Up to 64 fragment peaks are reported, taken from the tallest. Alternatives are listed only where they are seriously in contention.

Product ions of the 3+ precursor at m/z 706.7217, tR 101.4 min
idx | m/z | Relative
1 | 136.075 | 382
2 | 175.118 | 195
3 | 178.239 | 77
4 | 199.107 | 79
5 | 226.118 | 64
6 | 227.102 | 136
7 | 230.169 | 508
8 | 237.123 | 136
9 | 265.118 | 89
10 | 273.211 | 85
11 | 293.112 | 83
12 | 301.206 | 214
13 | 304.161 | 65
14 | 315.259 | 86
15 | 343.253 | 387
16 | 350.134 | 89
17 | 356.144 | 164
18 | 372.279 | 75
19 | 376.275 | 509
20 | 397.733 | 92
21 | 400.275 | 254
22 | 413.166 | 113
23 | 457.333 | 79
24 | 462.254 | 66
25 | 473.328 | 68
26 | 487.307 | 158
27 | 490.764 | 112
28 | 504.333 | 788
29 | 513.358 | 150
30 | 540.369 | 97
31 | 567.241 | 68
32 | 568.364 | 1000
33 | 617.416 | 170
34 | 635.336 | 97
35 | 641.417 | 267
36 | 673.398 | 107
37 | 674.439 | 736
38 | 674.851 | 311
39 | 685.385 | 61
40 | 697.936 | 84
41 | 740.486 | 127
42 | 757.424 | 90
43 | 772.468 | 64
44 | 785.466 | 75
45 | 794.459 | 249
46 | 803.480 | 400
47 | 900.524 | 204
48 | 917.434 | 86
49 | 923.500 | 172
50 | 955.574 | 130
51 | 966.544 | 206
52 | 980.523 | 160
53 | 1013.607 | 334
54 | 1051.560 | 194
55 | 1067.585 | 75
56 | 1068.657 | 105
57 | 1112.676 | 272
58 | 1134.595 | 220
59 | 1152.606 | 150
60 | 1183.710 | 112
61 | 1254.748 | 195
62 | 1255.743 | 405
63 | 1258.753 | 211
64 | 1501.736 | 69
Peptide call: (tmt)-LPQPEEGATYEGIQK(tmt) (confidence 0.80) / (tmt)-IPQPEEGATYEGIQK(tmt) (confidence 0.15)
I/L variants: identical fragment masses.
Peak assignments (top candidate): 136.08 is imm(Y), 199.11 is PE-CO internal, 226.12 is PQ internal, 227.10 is PE internal, 230.17 is intact tag, 237.12 is TY-CO internal, 265.12 is TY internal, 293.11 is YE internal, 315.26 is a_1, 343.25 is b_1, 350.13 is YEG internal, 356.14 is PEE internal, 376.28 is y_1, 413.17 is PEEG internal, 487.31 is y_2-NH3, 504.33 is y_2, 540.37 is a_3, 568.36 is b_3, 617.42 is y_3, 674.44 is y_4, 785.47 is y_5-H2O, 794.46 is b_5, 803.48 is y_5, 923.50 is b_6, 966.54 is y_6, 980.52 is b_7, 1051.56 is b_8, 1067.59 is y_7, 1134.60 is b_9-H2O, 1152.61 is b_9, 1501.74 is b_12

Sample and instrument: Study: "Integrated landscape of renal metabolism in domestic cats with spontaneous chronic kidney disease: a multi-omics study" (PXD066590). The sample comes from Felis catus. Sample details: material: kidney cortex. The proteins underwent trypsin digestion. The experiment used Orbitrap Fusion Lumos as its mass spectrometer.